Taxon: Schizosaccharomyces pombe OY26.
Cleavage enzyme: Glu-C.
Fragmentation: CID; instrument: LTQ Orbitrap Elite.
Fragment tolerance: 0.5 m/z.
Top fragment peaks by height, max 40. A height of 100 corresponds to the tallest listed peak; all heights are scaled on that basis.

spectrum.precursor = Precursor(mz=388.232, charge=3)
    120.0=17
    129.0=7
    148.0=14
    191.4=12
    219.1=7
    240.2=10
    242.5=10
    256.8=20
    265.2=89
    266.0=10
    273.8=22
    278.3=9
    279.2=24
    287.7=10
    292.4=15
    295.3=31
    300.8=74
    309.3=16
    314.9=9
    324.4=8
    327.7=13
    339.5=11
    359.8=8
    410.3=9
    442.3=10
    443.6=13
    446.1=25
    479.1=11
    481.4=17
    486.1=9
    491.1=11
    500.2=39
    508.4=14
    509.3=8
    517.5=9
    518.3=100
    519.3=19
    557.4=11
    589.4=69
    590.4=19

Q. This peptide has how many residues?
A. Number of residues: 10.

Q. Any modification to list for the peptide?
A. Modifications to report: none.

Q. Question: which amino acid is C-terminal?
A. Glutamate, written E.

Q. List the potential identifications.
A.
1) KKVAFAEKLE (prob. 0.99)

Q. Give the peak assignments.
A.
518.3 y4
589.4 y5
295.3 y5++
590.4 y5 13C
519.3 y4 13C
120.0 imm. F
508.4 b9++
148.0 y1
240.2 b2-NH3
287.7 b5++
129.0 b2++

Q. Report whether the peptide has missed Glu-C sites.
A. 1 missed, following E7.

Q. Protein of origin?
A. FK506-binding protein 39 kDa (fkbp39, O74191), residues 218 to 227.

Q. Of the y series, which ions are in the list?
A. y1, y4 and y5.

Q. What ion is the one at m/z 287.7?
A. At m/z 287.7 the ion is b5++, which denotes the first 5 residues (KKVAF), charge 2+.